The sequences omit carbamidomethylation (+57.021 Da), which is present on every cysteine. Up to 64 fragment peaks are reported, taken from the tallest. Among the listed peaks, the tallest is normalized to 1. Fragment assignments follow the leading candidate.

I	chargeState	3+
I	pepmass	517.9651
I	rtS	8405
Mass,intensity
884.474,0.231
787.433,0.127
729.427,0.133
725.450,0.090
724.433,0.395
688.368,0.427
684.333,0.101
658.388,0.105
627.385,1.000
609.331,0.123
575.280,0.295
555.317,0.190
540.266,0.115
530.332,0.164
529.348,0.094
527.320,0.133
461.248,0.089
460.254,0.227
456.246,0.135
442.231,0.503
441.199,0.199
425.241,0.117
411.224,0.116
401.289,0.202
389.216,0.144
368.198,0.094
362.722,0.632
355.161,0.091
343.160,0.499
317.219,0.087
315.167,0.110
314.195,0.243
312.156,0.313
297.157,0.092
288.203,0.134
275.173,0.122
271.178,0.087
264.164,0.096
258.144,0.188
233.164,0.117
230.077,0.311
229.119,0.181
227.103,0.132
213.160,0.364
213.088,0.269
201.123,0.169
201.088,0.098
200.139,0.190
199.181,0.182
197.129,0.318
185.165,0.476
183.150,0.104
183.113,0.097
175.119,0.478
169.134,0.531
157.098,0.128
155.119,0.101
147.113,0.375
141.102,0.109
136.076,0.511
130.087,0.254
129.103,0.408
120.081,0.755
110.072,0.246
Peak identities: y1 +K 147.113, y2 +Q 275.173, y3 +N 389.216, y4 +A 460.254, y5 +D 575.280, y6 +L 688.368, y7 +V 787.433, b2 +VI 213.160, b4 +ND 442.231, b5 +I 555.317, y1-H2O 129.103, y1-NH3 130.087, y2-NH3 258.144, a2 185.165, a5 527.320, int. IND 343.160, int. PVLD 425.241, int. INDI 456.246
Best match: VINDILPVLDANQK (0.99)
Modifications: none
Formula: C69H118N18O22
Calculated monoisotopic mass: 1550.8668 Da
Source protein: TOG domain-containing protein (gcn-1, B3CJ34)
Taxon: Caenorhabditis elegans
Observed mass: 1550.873 Da
Residues whose order the peaks leave open: V1-I2, N3-D4, L6-P7

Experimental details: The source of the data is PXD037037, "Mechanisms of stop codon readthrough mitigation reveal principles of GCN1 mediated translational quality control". The study's record names Caenorhabditis elegans and Homo sapiens. Proteolytic enzyme: trypsin. For these measurements the instrument was Q Exactive HF and fragmentation was done by HCD.